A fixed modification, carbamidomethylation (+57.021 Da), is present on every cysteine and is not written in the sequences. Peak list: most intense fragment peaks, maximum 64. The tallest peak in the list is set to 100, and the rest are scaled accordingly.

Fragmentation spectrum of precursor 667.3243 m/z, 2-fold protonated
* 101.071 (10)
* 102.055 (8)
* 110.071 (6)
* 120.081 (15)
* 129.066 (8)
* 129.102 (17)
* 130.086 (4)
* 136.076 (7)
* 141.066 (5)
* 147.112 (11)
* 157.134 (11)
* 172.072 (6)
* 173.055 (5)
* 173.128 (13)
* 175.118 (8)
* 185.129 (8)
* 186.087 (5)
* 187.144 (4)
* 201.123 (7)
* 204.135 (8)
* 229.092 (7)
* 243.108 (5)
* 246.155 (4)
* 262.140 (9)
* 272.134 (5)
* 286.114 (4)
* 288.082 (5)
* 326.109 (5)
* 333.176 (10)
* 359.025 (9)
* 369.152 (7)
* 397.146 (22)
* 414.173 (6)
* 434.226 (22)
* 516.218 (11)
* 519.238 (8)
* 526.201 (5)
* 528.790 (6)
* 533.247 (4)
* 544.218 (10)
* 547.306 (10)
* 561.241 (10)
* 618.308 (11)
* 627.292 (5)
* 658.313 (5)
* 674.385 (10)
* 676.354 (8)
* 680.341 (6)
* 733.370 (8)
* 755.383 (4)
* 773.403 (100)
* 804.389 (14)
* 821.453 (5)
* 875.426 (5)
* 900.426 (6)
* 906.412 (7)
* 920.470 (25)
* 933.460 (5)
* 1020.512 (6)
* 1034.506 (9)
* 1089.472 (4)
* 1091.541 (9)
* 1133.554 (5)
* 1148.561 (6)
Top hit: AGGGGNFPEITADK
Probability: 0.99
Molecular formula: C57H88N16O21
Monoisotopic mass: 1332.6310 Da
Error: +2.3 ppm
Share of listed intensity explained: 61%
Bonds covered: 12 of 13
Precursor neutral mass: 1332.634 Da
Assignments:
147.11	y1+
262.14	y2+
333.18	y3+
434.23	y4+
547.31	y5+
676.35	y6+
773.40	y7+
920.47	y8+
1034.51	y9+
1091.54	y10+
1148.56	y11+
129.07	b2+
186.09	b3+
243.11	b4+
414.17	b6+
561.24	b7+
900.43	b10+
129.10	y1-H2O+
130.09	y1-NH3+
755.38	y7-H2O+
397.15	b6-NH3+
544.22	b7-NH3+
101.07	a2+
533.25	a7+
658.31	precursor-H2O++
172.07	int(GN)
229.09	int(GGN)
286.11	int(GGGN)
102.06	imm. E
120.08	imm. F

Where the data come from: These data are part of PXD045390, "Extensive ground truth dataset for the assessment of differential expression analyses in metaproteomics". Proteins were proteolysed with trypsin. Recorded with HCD fragmentation (instrument: Orbitrap Exploris 480).